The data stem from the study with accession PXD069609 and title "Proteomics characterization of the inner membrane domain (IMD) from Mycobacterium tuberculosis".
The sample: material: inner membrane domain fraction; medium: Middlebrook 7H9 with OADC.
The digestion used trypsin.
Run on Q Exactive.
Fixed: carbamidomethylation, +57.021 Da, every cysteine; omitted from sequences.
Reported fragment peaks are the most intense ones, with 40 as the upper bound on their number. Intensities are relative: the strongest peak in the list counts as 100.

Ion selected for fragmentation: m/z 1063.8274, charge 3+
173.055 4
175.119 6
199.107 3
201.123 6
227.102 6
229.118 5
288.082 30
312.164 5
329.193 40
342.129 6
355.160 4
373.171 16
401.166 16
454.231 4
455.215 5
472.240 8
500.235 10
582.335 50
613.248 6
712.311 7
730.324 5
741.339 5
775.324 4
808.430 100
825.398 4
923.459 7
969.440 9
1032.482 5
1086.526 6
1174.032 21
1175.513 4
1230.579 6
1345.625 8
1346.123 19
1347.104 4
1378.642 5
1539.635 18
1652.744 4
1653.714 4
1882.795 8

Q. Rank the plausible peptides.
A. GDDLVTEIPADRWDIDEYYDPEPGVPGR, probability 99%

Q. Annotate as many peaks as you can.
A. 173.055 is b2, 175.119 is y1, 199.107 is internal PE-CO, 201.123 is internal VT, 227.102 is internal PE, 229.118 is internal DL, 288.082 is b3, 312.164 is y3-NH3, 329.193 is y3, 342.129 is internal DPE, 373.171 is a4, 401.166 is b4, 472.240 is a5, 500.235 is b5, 582.335 is y6, 712.311 is b7-H2O, 730.324 is b7, 741.339 is internal PADRWD, 808.430 is y8, 825.398 is b8-H2O, 923.459 is y9, 1032.482 is y17 2+, 1086.526 is y10, 1174.032 is y20 2+, 1230.579 is y21 2+, 1345.625 is y23 2+, 1346.123 is y23 2+ 13C, 1378.642 is y12

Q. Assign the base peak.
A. The identity of the m/z 808.430 peak is y8: the last 8 residues (PEPGVPGR), charge 1+.

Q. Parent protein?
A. Mycocerosic acid synthase-like polyketide synthase (pks5, O53901), residues 43 to 70.